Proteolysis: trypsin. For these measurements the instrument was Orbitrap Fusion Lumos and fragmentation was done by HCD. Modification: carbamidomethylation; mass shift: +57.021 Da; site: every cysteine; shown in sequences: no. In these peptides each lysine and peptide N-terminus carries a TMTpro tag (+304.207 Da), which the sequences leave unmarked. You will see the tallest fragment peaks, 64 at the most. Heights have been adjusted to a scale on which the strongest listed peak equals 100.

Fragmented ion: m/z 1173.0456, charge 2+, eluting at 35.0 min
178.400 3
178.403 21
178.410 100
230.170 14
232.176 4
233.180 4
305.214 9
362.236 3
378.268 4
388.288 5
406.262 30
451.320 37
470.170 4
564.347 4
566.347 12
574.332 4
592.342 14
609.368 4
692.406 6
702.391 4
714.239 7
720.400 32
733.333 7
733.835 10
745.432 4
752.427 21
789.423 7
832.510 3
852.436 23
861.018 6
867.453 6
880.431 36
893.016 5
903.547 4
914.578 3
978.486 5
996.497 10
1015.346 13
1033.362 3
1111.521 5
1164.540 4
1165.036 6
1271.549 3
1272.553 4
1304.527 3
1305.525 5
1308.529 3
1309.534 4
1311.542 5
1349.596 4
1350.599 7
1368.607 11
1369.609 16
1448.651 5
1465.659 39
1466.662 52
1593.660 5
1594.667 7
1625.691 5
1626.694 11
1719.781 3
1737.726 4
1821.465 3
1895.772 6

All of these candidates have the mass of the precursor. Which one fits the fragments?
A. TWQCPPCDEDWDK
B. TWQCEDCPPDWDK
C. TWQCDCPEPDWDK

TWQCPPCDEDWDK, option A. Matching b and y ions: 17 for A, 12 for B and 12 for C.

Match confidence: 0.99
Assignments: 451.320 (y(1)), 566.347 (y(2)), 752.427 (y(3)), 867.453 (y(4)), 996.497 (y(5)), 1111.521 (y(6)), 1271.549 (y(7)), 1368.607 (y(8)), 1465.659 (y(9)), 733.333 (y(9)(2+)), 1625.691 (y(10)), 406.262 (b(1)), 592.342 (b(2)), 720.400 (b(3)), 880.431 (b(4)), 1349.596 (b(8)), 1593.660 (b(10)), 978.486 (y(5)-H2O), 1350.599 (y(8)-H2O), 574.332 (b(2)-H2O), 702.391 (b(3)-H2O), 378.268 (a(1)), 564.347 (a(2)), 692.406 (a(3)), 852.436 (a(4)), 1164.540 (precursor-NH3(2+)), 470.170 (PPCD internal), 714.239 (PPCDED internal), 305.214 (cleaved tag), 733.835 (y(9)(2+) M+1), 1165.036 (precursor-NH3(2+) M+1), 1272.553 (y(7) M+1), 1369.609 (y(8) M+1), 1466.662 (y(9) M+1), 1594.667 (b(10) M+1)